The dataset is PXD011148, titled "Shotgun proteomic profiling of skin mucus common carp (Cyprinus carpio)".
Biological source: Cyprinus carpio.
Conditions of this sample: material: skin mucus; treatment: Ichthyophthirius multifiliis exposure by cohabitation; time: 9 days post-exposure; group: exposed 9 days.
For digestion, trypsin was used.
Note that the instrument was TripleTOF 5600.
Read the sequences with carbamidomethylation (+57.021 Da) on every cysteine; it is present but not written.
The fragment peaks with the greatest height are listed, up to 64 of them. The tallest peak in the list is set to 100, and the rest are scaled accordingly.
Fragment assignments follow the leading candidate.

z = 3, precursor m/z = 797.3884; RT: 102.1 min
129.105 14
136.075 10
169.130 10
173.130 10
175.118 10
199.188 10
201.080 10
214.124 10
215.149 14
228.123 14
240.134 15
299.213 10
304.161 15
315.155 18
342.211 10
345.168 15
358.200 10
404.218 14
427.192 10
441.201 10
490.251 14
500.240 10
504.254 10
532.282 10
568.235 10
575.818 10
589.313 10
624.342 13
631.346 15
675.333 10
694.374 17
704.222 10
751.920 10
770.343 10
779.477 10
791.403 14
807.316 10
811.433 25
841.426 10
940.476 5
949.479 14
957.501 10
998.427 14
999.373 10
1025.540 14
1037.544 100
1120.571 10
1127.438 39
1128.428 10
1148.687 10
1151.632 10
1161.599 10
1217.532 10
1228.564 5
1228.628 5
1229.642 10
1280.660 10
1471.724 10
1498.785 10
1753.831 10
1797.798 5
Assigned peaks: {"y(1)": 175.12, "y(6)": 811.43, "y(7)": 940.48, "y(8)": 1037.54, "y(9)++": 575.82, "y(13)++": 841.43, "b(9)": 1127.44, "y(5)-NH3": 631.35, "imm(Y)": 136.08}
Best match: VFIM[Oxidation]DSCEELIPEYLNFVR, 90%
PTMs: oxidation on M4; Molecular formula: C108H164N24O33S2; Monoisotopic mass: 2389.1334 Da; Bond coverage: 7 of 18; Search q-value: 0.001; Neutral mass: 2389.143 Da; Order not fixed by the main ion series: V1-S6, C7-E9, Y14-V18